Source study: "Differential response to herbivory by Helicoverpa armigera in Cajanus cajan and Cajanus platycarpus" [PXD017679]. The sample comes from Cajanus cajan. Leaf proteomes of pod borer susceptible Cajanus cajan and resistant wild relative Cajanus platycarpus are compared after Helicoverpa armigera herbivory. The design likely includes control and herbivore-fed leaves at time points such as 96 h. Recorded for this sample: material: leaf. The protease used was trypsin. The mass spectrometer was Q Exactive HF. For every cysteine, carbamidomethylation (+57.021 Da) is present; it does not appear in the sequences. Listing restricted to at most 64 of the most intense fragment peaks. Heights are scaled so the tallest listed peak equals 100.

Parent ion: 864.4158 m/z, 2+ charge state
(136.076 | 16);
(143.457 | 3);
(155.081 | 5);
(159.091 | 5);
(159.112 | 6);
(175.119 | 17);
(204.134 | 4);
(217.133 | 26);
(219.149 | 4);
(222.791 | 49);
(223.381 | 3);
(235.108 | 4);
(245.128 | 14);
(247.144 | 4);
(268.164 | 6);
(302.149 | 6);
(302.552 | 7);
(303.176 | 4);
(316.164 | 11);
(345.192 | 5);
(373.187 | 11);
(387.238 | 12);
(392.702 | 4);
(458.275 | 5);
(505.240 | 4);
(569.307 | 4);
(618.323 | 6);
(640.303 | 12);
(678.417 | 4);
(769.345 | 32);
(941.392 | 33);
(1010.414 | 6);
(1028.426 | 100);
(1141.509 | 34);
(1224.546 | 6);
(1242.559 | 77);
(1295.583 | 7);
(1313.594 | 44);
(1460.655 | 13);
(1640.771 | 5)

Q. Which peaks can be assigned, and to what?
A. 175.119 y1 +R, 640.303 y5, 769.345 y6 +E, 941.392 y8 +GD, 1028.426 y9 +S, 1141.509 y10 +L, 1242.559 y11 +T, 1313.594 y12 +A, 1460.655 y13 +F, 268.164 b3 +LGP, 1010.414 y9-H2O, 1224.546 y11-H2O, 1295.583 y12-H2O, 569.307 b6-H2O, 155.081 internal GP, 217.133 internal PF-CO, 245.128 internal PF, 302.149 internal GPF, 316.164 internal PFA, 373.187 internal GPFA, 136.076 Y immonium

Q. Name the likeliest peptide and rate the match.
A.
  LGPFATLSGDESYQSR 99%